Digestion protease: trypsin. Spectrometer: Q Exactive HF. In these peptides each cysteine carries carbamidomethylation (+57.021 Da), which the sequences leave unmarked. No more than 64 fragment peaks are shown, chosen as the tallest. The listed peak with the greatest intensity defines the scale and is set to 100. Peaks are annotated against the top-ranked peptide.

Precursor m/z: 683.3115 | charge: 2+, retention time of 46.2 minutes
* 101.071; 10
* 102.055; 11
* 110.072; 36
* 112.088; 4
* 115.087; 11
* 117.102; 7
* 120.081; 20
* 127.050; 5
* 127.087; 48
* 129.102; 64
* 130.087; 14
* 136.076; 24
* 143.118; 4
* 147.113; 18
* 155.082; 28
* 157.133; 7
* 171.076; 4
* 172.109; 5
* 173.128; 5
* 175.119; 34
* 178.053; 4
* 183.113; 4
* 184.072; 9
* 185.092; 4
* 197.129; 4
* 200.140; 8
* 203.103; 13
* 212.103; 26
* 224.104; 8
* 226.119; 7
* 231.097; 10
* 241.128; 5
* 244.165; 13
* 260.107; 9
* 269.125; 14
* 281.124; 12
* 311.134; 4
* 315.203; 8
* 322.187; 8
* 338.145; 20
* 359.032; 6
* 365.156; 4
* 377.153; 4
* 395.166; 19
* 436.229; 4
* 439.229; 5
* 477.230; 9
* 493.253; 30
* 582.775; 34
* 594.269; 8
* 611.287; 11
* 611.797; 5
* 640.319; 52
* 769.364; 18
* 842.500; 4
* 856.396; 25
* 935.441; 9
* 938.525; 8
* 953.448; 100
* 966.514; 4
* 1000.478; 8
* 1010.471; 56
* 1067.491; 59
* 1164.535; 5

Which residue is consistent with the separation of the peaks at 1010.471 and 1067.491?
The gap is 57.020, which matches glycine (G), residue mass 57.021.

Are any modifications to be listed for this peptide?
No.

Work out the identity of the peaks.
y1	175.119
y2	322.187
y4	436.229
y5	493.253
y6	640.319
y7	769.364
y8	856.396
y9	953.448
y9++	477.230
y10	1010.471
y11	1067.491
y12	1164.535
y12++	582.775
y13++	611.287
y9-H2O	935.441
b2-H2O	127.050
b3-H2O	184.072
b4-H2O	281.124
b5-H2O	338.145
b6-H2O	395.166
internal GP-CO	127.087
internal GP	155.082
internal PS	185.092
internal GPG	212.103
internal GPGG	269.125
immonium E	102.055
immonium R-NH3	112.088
immonium F	120.081

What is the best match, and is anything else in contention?
GSGPGGPSEFGGGFR
Confidence: 0.99

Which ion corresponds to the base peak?
The peak at m/z 953.448 is y9: the last 9 residues (PSEFGGGFR), charge 1+.

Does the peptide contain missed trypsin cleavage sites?
No.

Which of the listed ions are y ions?
y1, y2, y4, y5, y6, y7, y8, y9, y10, y11, y12 and y13.

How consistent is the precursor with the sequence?
Referenced to the computed m/z of 683.3127, the error is -1.8 ppm.